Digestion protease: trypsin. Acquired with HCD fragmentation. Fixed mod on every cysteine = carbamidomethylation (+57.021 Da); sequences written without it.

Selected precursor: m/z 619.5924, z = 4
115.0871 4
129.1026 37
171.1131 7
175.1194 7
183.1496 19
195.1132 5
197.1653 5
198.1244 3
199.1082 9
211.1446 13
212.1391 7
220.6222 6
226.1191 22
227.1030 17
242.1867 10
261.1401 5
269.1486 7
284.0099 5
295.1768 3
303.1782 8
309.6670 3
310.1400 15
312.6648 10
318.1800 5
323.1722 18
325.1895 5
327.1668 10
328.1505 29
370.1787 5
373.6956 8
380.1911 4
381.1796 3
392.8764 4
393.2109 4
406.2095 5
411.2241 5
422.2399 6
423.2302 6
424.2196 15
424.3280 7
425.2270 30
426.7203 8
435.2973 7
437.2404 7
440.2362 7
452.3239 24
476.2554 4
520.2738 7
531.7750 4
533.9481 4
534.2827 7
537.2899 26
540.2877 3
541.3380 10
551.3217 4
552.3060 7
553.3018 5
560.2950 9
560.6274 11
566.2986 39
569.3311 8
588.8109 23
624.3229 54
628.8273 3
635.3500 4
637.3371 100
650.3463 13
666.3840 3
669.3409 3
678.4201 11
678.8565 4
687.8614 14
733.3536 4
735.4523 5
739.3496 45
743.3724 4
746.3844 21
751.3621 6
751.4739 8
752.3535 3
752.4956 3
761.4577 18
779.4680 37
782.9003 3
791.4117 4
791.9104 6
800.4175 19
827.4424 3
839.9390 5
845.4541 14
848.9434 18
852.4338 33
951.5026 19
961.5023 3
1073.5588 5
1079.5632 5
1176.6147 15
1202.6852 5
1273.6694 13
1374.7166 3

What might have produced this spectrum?
- KIPIPETPPQTPPQVLDSPHQR 99%

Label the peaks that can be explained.
175.1194 = y1 +R; 303.1782 = y2 +Q; 440.2362 = y3 +H; 220.6222 = y3++; 537.2899 = y4 +P; 269.1486 = y4++; 624.3229 = y5 +S; 312.6648 = y5++; 739.3496 = y6 +D; 370.1787 = y6++; 852.4338 = y7 +L; 426.7203 = y7++; 951.5026 = y8 +V; 476.2554 = y8++; 1079.5632 = y9 +Q; 540.2877 = y9++; 1176.6147 = y10 +P; 588.8109 = y10++; 392.8764 = y10+++; 1273.6694 = y11 +P; 637.3371 = y11++; 425.2270 = y11+++; 1374.7166 = y12 +T; 687.8614 = y12++; 800.4175 = y14++ +PQ; 533.9481 = y14+++; 848.9434 = y15++ +P; 566.2986 = y15+++; 242.1867 = b2 +KI; 452.3239 = b4 +PI; 678.4201 = b6 +PE; 779.4680 = b7 +T; 551.3217 = b10++ +PPQ; 1202.6852 = b11 +T; 531.7750 = y9-NH3++; 628.8273 = y11-NH3++; 678.8565 = y12-H2O++; 743.3724 = y13-NH3++; 791.4117 = y14-H2O++; 791.9104 = y14-NH3++; 839.9390 = y15-H2O++; 435.2973 = b4-NH3; 761.4577 = b7-H2O; 424.3280 = a4; 751.4739 = a7; 171.1131 = int(TP-CO); 183.1496 = int(IP-CO); 195.1132 = int(PP); 198.1244 = int(PQ-CO); 199.1082 = int(TP); 211.1446 = int(IP); 226.1191 = int(PQ); 227.1030 = int(PE); 310.1400 = int(PET-H2O); 323.1722 = int(PPQ); 325.1895 = int(PQV); 327.1668 = int(PQT); 328.1505 = int(PET); 422.2399 = int(PPQV); 424.2196 = int(TPPQ); 437.2404 = int(PIPE); 553.3018 = int(PQVLD); 393.2109 = y10+++ isotope; 534.2827 = y14+++ isotope

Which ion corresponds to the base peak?
The peak at m/z 637.3371 is the ion y11++, which here means the last 11 residues (PPQVLDSPHQR), charge 2+.

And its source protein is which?
Connector enhancer of kinase suppressor of ras 1 (CNKSR1, Q969H4), residues 283 to 304.